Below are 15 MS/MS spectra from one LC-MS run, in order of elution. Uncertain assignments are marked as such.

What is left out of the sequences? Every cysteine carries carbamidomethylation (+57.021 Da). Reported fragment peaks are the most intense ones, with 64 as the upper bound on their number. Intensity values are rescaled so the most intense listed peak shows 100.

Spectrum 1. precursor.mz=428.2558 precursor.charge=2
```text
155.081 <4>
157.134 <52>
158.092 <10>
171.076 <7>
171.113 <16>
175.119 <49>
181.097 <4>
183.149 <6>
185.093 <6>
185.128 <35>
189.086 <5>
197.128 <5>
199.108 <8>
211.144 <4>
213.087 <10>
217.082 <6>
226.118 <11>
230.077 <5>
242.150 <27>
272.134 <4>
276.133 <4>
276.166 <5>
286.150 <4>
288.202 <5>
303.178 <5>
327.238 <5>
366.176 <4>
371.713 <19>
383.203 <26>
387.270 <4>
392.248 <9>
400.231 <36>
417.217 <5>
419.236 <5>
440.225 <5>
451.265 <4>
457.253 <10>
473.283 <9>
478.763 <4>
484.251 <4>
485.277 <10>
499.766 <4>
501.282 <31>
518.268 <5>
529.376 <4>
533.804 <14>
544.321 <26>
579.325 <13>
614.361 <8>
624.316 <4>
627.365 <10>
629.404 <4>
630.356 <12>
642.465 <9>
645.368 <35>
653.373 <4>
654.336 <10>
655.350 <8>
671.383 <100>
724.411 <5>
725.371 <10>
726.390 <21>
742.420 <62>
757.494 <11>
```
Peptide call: LAGLTPQR
ID confidence: almost certain, 99%
Marked peaks:
- y6+, 671.383
- y7+, 742.420
- a2+, 157.134
- y1+, 175.119
- y3+, 400.231
- b2+, 185.128
- y4+, 501.282
- b3+, 242.150
- y3-NH3+, 383.203
- y7++, 371.713
- internal GL, 171.113
- internal PQ, 226.118
- y1-NH3+, 158.092
- internal TP, 199.108
- y5+, 614.361
- y2+, 303.178
- y7-H2O+, 724.411
- internal TP-H2O, 181.097
- y4-NH3+, 484.251
- y6-H2O+, 653.373
- y2-NH3+, 286.150

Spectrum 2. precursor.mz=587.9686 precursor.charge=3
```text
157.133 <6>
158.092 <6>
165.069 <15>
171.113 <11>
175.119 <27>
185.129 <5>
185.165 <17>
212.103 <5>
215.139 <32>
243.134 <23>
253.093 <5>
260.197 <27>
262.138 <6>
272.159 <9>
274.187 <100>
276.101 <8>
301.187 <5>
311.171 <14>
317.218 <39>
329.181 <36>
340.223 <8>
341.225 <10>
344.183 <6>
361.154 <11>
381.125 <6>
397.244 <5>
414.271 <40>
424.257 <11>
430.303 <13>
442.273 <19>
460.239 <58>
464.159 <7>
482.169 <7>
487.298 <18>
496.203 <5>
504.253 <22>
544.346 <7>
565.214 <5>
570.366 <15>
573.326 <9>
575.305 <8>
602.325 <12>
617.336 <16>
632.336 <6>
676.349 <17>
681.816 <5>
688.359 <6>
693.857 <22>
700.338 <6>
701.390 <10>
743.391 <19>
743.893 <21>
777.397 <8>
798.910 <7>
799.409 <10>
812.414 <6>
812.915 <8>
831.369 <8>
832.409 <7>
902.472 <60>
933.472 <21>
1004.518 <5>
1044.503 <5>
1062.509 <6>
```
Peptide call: VIQAIYDKMETAHSR
ID confidence: highly likely, 90%
Marked peaks:
- y1+, 175.119
- a2+, 185.165
- b3+, 341.225
- y7+, 831.369
- y6+, 700.338
- y1-NH3+, 158.092
Further peaks fit a co-eluting peptide: IETMQIPTDK (2+), giving b2+ 243.134, y2+ 262.138, b3+ 344.183, y4+ 460.239, y5+ 573.326, y8+ 933.472, y9+ 1062.509

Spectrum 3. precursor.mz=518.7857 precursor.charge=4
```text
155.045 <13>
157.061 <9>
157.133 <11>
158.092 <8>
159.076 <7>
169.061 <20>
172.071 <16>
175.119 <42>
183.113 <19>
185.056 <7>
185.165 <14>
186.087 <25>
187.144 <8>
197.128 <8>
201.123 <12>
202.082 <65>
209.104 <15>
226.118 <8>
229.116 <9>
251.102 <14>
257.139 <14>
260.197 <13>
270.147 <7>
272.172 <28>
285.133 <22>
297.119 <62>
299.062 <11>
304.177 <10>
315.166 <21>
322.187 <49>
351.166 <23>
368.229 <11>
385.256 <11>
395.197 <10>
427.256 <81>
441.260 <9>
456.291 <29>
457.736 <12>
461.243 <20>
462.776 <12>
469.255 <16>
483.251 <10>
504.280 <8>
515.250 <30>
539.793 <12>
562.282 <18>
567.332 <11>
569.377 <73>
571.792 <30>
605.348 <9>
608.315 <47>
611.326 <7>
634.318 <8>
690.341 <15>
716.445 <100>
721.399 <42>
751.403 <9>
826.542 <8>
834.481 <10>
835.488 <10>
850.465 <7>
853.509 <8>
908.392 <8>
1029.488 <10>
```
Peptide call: GNSPQQHALNQALKEPVLK
ID confidence: about even, 60%
Marked peaks:
- b10-H2O++, 515.250
- b2+, 172.071
- b2-NH3+, 155.045
- y2+, 260.197
- b10-H2O+, 1029.488
- y16+++, 605.348
- y7+, 826.542
- y15-NH3++, 850.465

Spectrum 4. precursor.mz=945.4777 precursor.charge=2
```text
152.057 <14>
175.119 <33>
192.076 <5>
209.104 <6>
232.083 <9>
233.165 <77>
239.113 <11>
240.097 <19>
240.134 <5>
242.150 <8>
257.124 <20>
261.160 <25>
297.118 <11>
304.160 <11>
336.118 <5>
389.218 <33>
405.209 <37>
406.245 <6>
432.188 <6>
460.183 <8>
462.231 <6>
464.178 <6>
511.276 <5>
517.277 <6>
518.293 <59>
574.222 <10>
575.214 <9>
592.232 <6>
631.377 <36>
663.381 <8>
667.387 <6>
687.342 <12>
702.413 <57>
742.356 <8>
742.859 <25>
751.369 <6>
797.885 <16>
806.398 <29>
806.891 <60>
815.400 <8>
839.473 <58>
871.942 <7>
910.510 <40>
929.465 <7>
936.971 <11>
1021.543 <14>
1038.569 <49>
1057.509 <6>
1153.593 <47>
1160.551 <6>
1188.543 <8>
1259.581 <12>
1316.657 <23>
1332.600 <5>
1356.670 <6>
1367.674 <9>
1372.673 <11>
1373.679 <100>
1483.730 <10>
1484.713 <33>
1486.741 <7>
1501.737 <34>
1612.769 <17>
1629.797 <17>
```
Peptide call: FIQQGYDQAHAILTER
ID confidence: almost certain, 99%
Marked peaks:
- y12+, 1373.679
- a2+, 233.165
- y14-NH3++, 806.891
- y4+, 518.293
- y7+, 839.473
- y6+, 702.413
- y9+, 1038.569
- y10+, 1153.593
- y8+, 910.510
- y3+, 405.209
- y5+, 631.377
- y13+, 1501.737
- y1+, 175.119
- y13-NH3+, 1484.713
- b3+, 389.218
- y14-H2O++, 806.398
- y13-NH3++, 742.859
- b2+, 261.160
- y11+, 1316.657
- internal QQ, 257.124
- y14-NH3+, 1612.769
- y14+, 1629.797
- y9-NH3+, 1021.543
- y12++, 687.342
- b11+, 1259.581
- precursor-NH3++, 936.971
- y2+, 304.160
- b12+, 1372.673
- y13-H2O+, 1483.730
- b10+, 1188.543
- internal IQ, 242.150
- y14++, 815.400
- y15++, 871.942
- b4+, 517.277
- internal QGYD, 464.178
- internal AH, 209.104
- y13++, 751.369
- a10+, 1160.551
- y9-NH3++, 511.276
- internal GYD, 336.118

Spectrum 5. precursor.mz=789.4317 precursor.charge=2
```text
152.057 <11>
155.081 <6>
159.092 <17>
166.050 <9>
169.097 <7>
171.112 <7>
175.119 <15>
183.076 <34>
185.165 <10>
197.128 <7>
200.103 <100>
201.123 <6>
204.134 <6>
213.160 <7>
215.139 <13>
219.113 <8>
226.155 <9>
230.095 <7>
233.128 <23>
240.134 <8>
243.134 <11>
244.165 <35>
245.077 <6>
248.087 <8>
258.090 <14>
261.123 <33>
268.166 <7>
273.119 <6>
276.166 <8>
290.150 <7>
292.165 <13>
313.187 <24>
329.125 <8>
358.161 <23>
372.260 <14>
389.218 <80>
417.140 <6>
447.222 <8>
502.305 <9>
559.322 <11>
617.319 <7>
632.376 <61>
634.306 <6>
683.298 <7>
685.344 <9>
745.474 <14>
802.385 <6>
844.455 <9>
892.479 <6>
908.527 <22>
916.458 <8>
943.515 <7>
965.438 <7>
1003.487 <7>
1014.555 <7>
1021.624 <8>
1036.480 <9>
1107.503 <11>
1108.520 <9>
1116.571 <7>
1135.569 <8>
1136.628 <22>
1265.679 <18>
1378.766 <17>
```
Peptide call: AQLEDIYLPYKPK
ID confidence: almost certain, 99%
Marked peaks:
- b2+, 200.103
- internal PYK, 389.218
- y5+, 632.376
- y2+, 244.165
- b2-NH3+, 183.076
- b3+, 313.187
- internal LED, 358.161
- y9+, 1136.628
- y7+, 908.527
- y10+, 1265.679
- y11+, 1378.766
- y3+, 372.260
- y2-H2O+, 226.155
- internal LPYK, 502.305

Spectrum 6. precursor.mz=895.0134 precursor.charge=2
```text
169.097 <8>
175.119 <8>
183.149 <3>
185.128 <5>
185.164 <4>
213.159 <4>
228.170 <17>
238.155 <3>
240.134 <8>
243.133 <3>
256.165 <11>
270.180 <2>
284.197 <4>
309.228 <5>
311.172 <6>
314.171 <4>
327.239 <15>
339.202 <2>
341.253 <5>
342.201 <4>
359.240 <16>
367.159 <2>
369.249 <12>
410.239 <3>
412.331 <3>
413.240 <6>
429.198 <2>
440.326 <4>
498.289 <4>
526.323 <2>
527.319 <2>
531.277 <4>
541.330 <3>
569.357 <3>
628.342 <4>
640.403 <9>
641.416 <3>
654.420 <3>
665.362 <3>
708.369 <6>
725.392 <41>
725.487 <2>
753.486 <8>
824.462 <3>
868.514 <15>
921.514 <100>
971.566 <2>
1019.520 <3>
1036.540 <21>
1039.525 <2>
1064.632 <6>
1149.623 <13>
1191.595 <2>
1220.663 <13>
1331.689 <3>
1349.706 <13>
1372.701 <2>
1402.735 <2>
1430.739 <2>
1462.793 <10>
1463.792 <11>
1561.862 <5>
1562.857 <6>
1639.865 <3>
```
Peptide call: VKVIEALDPVPPGDIAR
ID confidence: almost certain, 99%
Marked peaks:
- y9+, 921.514
- y7+, 725.392
- y10+, 1036.540
- b2+, 228.170
- y3+, 359.240
- b8+, 868.514
- b3+, 327.239
- y12+, 1220.663
- y13+, 1349.706
- y11+, 1149.623
- y14+ isotope, 1463.792
- y14+, 1462.793
- b6+, 640.403
- y1+, 175.119
- b7+, 753.486
- y15+ isotope, 1562.857
- y7-NH3+, 708.369
- internal VIEA, 413.240
- b10+, 1064.632
- y15+, 1561.862
- internal AL, 185.128
- internal KVI, 341.253
- b3-H2O+, 309.228
- b4+, 440.326
- internal VI, 213.159
- y6+, 628.342
- internal IEA, 314.171
- internal VI-CO, 185.164
- internal VIE, 342.201
- y13-H2O+, 1331.689
- y8+, 824.462
- a4+, 412.331
- y10-NH3+, 1019.520
- internal IE, 243.133
- internal PPGD, 367.159
- internal EALD, 429.198
- a7+, 725.487

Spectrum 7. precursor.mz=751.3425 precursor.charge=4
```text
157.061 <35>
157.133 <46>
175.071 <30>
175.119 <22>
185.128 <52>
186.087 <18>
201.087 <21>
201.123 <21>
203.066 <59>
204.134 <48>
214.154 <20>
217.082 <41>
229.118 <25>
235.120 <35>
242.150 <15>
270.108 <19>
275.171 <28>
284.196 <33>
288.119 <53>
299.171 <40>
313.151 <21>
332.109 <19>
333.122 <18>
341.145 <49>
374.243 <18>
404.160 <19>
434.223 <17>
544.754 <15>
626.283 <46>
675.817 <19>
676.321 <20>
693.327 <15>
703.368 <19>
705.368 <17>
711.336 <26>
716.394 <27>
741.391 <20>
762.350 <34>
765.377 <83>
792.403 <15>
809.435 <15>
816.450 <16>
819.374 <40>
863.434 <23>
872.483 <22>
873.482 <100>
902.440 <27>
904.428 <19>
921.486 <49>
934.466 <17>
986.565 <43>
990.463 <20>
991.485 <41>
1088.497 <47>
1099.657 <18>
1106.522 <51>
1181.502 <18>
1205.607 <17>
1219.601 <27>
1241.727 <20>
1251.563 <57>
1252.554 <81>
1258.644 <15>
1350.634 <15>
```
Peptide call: SDETDPHSIAGAALSEAVYGEHPYATEGK
ID confidence: highly likely, 90%
Marked peaks:
- y7+, 765.377
- b13+, 1252.554
- b2+, 203.066
- y11+, 1251.563
- internal SEA, 288.119
- y2+, 204.134
- y10+, 1088.497
- y11++, 626.283
- y15++, 819.374
- a2+, 175.071
- y8+, 902.440
- y13++, 711.336
- y12++ isotope, 676.321
- internal SEA-H2O, 270.108
- b3+, 332.109
- y12++, 675.817
- b12+, 1181.502
- y4+, 434.223
- internal IAG, 242.150
- y10++, 544.754
- y12+, 1350.634

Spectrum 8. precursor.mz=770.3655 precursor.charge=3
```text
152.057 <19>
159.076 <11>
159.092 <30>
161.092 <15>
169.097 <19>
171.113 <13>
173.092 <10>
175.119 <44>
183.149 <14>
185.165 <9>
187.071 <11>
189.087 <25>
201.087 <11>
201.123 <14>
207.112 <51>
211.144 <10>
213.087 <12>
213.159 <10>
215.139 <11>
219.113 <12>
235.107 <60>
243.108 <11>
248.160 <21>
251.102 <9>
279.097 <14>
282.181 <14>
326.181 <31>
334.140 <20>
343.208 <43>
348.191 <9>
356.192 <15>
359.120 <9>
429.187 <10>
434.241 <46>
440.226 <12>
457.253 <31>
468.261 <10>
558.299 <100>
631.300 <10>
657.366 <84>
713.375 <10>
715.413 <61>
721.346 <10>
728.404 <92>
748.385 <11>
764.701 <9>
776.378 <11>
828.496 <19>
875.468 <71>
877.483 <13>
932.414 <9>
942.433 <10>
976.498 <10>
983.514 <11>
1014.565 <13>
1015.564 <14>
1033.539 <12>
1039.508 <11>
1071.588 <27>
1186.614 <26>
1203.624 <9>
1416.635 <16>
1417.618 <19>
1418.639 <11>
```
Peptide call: AYIGGQWVDGDNGTFAVTNPAR
ID confidence: highly likely, 90%
Marked peaks:
- y5+, 558.299
- y7+, 728.404
- y6+, 657.366
- y8+, 875.468
- b2+, 235.107
- a2+, 207.112
- y1+, 175.119
- y3+, 343.208
- y4+, 457.253
- y3-NH3+, 326.181
- immonium W, 159.092
- internal PA, 169.097
- y7-NH3++, 356.192
- internal VT, 201.123
- internal IG, 171.113
- y10+, 1033.539
- internal FA, 219.113
- y4-NH3+, 440.226
- internal GGQ, 243.108
- internal GT, 159.076
- b7+, 776.378
- internal GGQW, 429.187
- b3+, 348.191

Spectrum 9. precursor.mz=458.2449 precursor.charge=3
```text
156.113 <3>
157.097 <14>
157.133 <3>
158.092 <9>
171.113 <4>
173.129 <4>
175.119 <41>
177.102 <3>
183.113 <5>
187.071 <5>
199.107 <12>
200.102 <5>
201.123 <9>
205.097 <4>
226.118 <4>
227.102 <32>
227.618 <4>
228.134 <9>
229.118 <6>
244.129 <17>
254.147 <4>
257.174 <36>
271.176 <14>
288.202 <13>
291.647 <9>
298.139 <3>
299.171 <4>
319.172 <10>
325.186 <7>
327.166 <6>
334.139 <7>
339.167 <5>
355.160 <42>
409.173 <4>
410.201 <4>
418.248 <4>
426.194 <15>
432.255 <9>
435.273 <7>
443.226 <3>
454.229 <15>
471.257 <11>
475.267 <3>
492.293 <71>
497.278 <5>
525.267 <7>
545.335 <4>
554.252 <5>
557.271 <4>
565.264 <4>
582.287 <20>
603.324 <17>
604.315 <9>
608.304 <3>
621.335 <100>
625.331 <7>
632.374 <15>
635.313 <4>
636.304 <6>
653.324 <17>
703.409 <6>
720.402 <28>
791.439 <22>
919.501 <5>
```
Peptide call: VGAPEQAVEGFLR
ID confidence: almost certain, 99%
Marked peaks:
- y5+, 621.335
- y4+, 492.293
- internal PEQ, 355.160
- y1+, 175.119
- internal PE, 227.102
- y6+, 720.402
- y7+, 791.439
- b6+, 582.287
- b7+, 653.324
- y5-H2O+, 603.324
- internal APEQ, 426.194
- b5+, 454.229
- y2-NH3+, 271.176
- b2+, 157.097
- y2+, 288.202
- internal PE-CO, 199.107
- internal VE-CO, 201.123
- b3+, 228.134
- y1-NH3+, 158.092
- internal PEQAV, 525.267
- y3+, 435.273
- b4+, 325.186
- internal EGF, 334.139
- a7+, 625.331
- internal VE, 229.118
- b7-NH3+, 636.304
- internal EG, 187.071
- y8+, 919.501
- internal QA, 200.102
- internal GAP, 226.118
- y3-NH3+, 418.248
- internal AV, 171.113
- b6-NH3+, 565.264
- internal QAV, 299.171
- b7-H2O+, 635.313
- internal GF, 205.097
- internal APE, 298.139
- internal GF-CO, 177.102
- y4-NH3+, 475.267

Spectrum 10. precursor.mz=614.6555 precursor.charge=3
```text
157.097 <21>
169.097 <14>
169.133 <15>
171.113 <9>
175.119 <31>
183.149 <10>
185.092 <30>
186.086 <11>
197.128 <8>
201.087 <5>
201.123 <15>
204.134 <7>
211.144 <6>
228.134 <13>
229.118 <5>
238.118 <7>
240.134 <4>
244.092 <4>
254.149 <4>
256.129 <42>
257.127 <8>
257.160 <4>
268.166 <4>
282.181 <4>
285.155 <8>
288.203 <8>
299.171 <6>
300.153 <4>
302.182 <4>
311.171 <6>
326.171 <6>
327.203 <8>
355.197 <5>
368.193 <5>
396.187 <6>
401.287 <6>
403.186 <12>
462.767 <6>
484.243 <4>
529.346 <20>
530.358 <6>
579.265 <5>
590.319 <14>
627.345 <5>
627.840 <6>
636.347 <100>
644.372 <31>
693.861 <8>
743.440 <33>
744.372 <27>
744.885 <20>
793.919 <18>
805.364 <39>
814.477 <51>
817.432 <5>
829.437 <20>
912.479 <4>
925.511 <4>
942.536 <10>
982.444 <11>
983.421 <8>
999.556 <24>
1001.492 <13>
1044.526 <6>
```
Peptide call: SPAVTDPIATAIDQMRR
ID confidence: highly likely, 90%
Marked peaks:
- y11++, 636.347
- b3+, 256.129
- y1+, 175.119
- b2+, 185.092
- a2+, 157.097
- y15++, 829.437
- y14++, 793.919
- internal VT, 201.123
- y4+, 590.319
- internal PA, 169.097
- a3+, 228.134
- internal PI-CO, 183.149
- internal AV, 171.113
- y12++, 693.861
- a4+, 327.203
- b3-H2O+, 238.118
- y9-NH3+, 1044.526
- internal DPI, 326.171
- internal PI, 211.144
- y11-NH3++, 627.840
- y11-H2O++, 627.345
- b4+, 355.197
- internal ID, 229.118
- internal PIA, 282.181
- internal DQ, 244.092
- internal PAVTD, 484.243
- internal PAV, 268.166
- internal AID, 300.153
Further peaks fit a co-eluting peptide: GGLGQAVDQLLR (2+), giving b4+ 285.155, y2+ 288.203, y3+ 401.287, y4+ 529.346, y5+ 644.372, y6+ 743.440, y7+ 814.477, y8+ 942.536, y9+ 999.556

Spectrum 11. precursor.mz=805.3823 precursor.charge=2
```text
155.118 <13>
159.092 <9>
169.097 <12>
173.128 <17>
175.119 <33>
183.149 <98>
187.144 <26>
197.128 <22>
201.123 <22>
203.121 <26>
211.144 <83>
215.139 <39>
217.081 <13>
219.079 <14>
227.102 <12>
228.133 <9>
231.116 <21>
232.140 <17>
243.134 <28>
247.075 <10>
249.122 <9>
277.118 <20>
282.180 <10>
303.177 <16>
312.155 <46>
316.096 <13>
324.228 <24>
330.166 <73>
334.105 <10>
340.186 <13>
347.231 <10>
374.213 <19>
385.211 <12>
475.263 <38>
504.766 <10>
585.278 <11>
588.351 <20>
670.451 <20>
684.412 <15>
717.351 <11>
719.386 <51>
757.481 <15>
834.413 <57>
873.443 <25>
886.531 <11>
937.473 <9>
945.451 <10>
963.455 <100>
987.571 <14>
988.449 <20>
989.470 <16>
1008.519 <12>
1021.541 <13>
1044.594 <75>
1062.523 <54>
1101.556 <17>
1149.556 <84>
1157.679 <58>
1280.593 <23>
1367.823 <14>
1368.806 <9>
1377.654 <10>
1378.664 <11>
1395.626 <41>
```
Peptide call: LTDMSVEDMITAAGR
ID confidence: almost certain, 99%
Marked peaks:
- y9+, 963.455
- y11+, 1149.556
- b3+, 330.166
- y8+, 834.413
- y10+, 1062.523
- y7+, 719.386
- b3-H2O+, 312.155
- y13+, 1395.626
- b2+, 215.139
- y5+, 475.263
- y1+, 175.119
- a2+, 187.144
- y12+, 1280.593
- b2-H2O+, 197.128
- y6+, 588.351
- y4+, 374.213
- y2+, 232.140
- y3+, 303.177
- internal MS, 219.079
- internal TD, 217.081
- internal DMS-H2O, 316.096
- internal DM, 247.075
- internal DMS, 334.105
- y9-H2O+, 945.451
Further peaks fit a co-eluting peptide: IEPIIGTESPLLTVK (2+), giving b2+ 243.134, b3+ 340.186, y3+ 347.231, y6+ 670.451, y7+ 757.481, y9+ 987.571, y10+ 1044.594, y11+ 1157.679

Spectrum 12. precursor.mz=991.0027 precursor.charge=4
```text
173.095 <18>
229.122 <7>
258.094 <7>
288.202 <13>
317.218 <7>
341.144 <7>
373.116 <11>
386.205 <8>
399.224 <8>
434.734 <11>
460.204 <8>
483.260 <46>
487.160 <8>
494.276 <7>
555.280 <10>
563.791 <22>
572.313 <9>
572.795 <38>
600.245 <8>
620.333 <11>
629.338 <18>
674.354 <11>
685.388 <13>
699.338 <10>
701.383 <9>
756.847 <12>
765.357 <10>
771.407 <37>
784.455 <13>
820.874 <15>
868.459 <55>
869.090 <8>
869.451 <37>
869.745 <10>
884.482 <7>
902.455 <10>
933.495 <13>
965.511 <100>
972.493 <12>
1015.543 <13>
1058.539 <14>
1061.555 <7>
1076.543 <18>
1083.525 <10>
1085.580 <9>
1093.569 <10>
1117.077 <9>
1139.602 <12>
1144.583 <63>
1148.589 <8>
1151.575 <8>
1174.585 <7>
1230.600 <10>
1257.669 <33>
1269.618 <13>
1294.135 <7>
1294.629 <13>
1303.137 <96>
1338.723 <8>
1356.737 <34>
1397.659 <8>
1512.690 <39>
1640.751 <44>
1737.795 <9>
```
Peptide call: TATGELKGSGIELVPCDNLVDRIWQDQPPPPMEAVK
ID confidence: highly likely, 90%
Marked peaks:
- y9+, 965.511
- y22++, 1303.137
- b12+, 1144.583
- y8+, 868.459
- y9++, 483.260
- b12++, 572.795
- y7+, 771.407
- b14+, 1356.737
- b13+, 1257.669
- b12-H2O++, 563.791
- b13++, 629.338
- y10-NH3+, 1076.543
- y22-NH3++, 1294.629
- b11+, 1015.543
- y6+, 674.354
- y8++, 434.734
- internal PCD, 373.116
- b13-H2O++, 620.333
- y10+, 1093.569
- b10+, 902.455
- b6-H2O+, 555.280
- b7+, 701.383
- y19++, 1117.077
- y22+++, 869.090
- b14-H2O+, 1338.723
- y7++, 386.205
- internal PCDNL, 600.245
- internal PCDN, 487.160
- b5+, 460.204
- y20++, 1174.585
- y3+, 317.218
- internal DQP, 341.144
- y22-H2O++, 1294.135

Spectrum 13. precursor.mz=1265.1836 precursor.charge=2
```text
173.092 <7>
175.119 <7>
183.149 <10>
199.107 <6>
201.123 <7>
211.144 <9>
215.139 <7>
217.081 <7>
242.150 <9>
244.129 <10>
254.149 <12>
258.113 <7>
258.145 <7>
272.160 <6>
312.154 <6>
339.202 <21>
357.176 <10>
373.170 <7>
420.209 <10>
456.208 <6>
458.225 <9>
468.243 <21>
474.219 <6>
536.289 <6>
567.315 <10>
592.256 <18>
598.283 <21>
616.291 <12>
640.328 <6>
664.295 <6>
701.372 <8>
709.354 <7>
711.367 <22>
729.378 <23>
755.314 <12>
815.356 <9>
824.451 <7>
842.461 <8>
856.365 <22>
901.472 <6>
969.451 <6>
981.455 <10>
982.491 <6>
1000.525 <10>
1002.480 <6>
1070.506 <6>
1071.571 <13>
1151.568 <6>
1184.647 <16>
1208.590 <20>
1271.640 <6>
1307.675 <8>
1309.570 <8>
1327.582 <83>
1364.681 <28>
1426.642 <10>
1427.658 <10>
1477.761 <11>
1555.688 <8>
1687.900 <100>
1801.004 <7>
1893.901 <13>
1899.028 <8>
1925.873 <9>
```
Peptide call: LSALTDGAIPLIGVGGISNAEQAYAK
ID confidence: highly likely, 90%
Marked peaks:
- y17+, 1687.900
- y14+, 1364.681
- b8+, 729.378
- b8-H2O+, 711.367
- internal GAIP, 339.202
- y12+, 1208.590
- b3-H2O+, 254.149
- y15+, 1477.761
- y9+, 981.455
- internal DGAI, 357.176
- internal GAI, 242.150
- b9+, 842.461
- b9-H2O+, 824.451
- internal GIS, 258.145
- b2+, 201.123
- y6+, 709.354
- b3+, 272.160
- y11+, 1151.568
- b7-H2O+, 640.328

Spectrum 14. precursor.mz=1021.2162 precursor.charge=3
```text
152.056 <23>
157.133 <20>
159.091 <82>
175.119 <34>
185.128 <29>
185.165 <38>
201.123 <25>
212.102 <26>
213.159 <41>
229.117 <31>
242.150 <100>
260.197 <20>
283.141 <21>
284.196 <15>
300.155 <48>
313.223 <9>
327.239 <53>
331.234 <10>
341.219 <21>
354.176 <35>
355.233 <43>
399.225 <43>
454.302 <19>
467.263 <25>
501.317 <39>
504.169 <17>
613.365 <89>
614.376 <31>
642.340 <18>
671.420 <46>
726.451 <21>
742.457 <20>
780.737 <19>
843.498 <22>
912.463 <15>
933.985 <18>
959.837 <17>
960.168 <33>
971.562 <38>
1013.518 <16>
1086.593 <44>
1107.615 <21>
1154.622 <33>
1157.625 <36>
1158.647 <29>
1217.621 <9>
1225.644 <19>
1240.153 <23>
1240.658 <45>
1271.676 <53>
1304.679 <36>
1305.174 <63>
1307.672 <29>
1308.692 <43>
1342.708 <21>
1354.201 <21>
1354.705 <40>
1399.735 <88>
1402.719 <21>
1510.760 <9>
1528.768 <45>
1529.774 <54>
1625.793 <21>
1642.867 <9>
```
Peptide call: LAGLVEGDAEKLGRFPETAAYFLPGGAAIK
ID confidence: highly likely, 90%
Marked peaks:
- b3+, 242.150
- y7+, 613.365
- y25++ isotope, 1305.174
- a4+, 327.239
- y24++ isotope, 1240.658
- b4+, 355.233
- internal GLVE, 399.225
- y26++ isotope, 1354.705
- y25++, 1304.679
- internal PGGAA, 354.176
- y28+++ isotope, 960.168
- b2+, 185.128
- internal PGG, 212.102
- internal PGGAAI, 467.263
- y24++, 1240.153
- internal AGLV, 341.219
- y8+, 726.451
- internal PGGA, 283.141
- y26++, 1354.201
- y11+, 1107.615
- y2+, 260.197
- a2+, 157.133
- b5+, 454.302
- b18-NH3++, 933.985
- y28+++, 959.837
- b20++, 1013.518
- y3+, 331.234
- y3-H2O+, 313.223

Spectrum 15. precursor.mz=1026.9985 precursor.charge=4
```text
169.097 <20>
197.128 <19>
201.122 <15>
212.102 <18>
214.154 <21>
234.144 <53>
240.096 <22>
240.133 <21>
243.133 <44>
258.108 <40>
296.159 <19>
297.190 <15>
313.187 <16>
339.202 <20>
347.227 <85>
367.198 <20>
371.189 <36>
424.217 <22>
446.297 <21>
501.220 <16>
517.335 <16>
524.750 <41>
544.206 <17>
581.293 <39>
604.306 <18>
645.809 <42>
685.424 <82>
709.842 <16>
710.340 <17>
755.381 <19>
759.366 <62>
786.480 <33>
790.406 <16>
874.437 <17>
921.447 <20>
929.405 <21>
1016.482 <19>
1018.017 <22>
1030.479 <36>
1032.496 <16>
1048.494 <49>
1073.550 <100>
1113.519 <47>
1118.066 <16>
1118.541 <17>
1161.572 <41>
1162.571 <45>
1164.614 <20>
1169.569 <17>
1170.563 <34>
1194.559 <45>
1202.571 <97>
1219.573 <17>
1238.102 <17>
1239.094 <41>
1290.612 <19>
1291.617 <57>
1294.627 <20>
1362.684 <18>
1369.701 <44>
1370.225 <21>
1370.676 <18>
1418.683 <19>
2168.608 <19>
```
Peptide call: QIAAGYSVEELEQVLAPMAEDGKEALASMGDDTPAAVLSK
ID confidence: highly likely, 90%
Marked peaks:
- y11+, 1073.550
- y24++, 1202.571
- y3+, 347.227
- y7+, 685.424
- y13+, 1291.617
- y2+, 234.144
- b10+, 1048.494
- b11+ isotope, 1162.571
- internal EL, 243.133
- b11+, 1161.572
- internal EQ, 258.108
- internal LEQ, 371.189
- b10-H2O+, 1030.479
- y8+, 786.480
- internal EQ-H2O, 240.096
- b5-NH3+, 424.217
- internal PAA, 240.133
- y4+, 446.297
- a2+, 214.154
- internal AP, 169.097
- b4-NH3+, 367.198
- y26++, 1294.627
- internal PAAV, 339.202
- b13+, 1418.683
- b12+, 1290.612
- b3-NH3+, 296.159
- y14+, 1362.684
- b6+, 604.306
- y25++, 1238.102
- internal PMAED, 544.206
- b3+, 313.187
- internal EELE, 501.220
- y5+, 517.335
- b8+, 790.406
- internal LS, 201.122

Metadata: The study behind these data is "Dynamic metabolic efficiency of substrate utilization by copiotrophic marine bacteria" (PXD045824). Organisms in this study: Alteromonas macleodii and Ruegeria pomeroyi DSS-3. Conditions of this sample: strain: DSS-3; material: cells; medium: glucose + acetate. enzyme=trypsin. Instrument | Orbitrap Fusion.